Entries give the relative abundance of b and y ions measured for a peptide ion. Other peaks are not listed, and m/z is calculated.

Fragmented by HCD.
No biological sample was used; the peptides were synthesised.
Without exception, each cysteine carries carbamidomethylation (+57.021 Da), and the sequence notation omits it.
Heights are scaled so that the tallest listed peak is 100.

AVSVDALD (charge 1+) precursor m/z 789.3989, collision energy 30
171.113	33	b2
247.129	30	y2
258.145	40	b3
357.213	32	b4
433.193	21	y4
472.240	76	b5
532.261	25	y5
543.277	100	b6
619.293	27	y6
656.361	96	b7

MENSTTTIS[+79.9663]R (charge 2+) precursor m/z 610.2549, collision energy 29
175.119	14	y1
261.090	100	b2
342.117	7	y2
375.133	31	b3
462.165	12	b4
544.735	9	y9++
556.249	10	y4
657.297	19	y5
758.344	20	y6
845.376	17	y7
959.419	41	y8
1088.462	7	y9

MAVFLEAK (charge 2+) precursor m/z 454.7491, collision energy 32
147.113	23	y1
203.085	100	b2
218.150	52	y2
302.153	16	b3
347.193	36	y3
460.277	45	y4
607.345	83	y5
706.413	65	y6
777.451	61	y7